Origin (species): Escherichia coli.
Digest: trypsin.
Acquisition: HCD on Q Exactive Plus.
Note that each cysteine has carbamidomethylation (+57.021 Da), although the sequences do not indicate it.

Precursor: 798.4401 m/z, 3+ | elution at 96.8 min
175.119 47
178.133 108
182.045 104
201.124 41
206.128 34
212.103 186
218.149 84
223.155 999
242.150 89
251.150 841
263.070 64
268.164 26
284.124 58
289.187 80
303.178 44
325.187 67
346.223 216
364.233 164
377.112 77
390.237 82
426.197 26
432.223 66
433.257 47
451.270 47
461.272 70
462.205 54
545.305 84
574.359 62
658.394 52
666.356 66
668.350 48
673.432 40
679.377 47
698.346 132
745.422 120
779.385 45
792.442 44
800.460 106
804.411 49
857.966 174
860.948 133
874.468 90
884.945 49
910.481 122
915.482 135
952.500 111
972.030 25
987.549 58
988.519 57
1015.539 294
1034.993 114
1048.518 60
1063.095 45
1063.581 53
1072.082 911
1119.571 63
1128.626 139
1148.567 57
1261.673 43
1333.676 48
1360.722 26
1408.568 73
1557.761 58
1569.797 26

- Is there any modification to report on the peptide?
  Yes, record deamidation on N6.

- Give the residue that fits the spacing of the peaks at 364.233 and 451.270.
  Gap: 87.037 | Match: serine (S) | Residue mass: 87.032

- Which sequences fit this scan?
  HIISIN[Deamidated]DLSRDDLNLVLATAAK - 99%

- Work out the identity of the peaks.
  y2-NH3 (201.124) | y2 (218.149) | a2 (223.155) | b2 (251.150) | y3 (289.187) | b3-H2O (346.223) | b3 (364.233) | y4 (390.237) | b4-H2O (433.257) | b4 (451.270) | y5 (461.272) | y6 (574.359) | y7 (673.432) | b6 (679.377) | parent-H2O+++ (792.442) | y15++ (800.460) | b14++ (804.411) | y16++ (857.966) | b15++ (860.948) | b16++ (910.481) | y17++ (915.482) | y18++ (972.030) | y19++ (1015.539) | y20-H2O++ (1063.095) | y20-NH3++ (1063.581) | y20++ (1072.082) | y21++ (1128.626)

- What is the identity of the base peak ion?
  Ion: a2. m/z: 223.155. Corresponds to the first 2 residues (HI), charge 1+, minus CO.

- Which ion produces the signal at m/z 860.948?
  m/z 860.948 represents b15++, namely the first 15 residues (HIISINDLSRDDLNL), charge 2+.

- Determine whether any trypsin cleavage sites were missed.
  Count: 1. Location: after R10.

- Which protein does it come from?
  Aspartate carbamoyltransferase catalytic subunit (pyrB, P0A788), residues 9 to 30.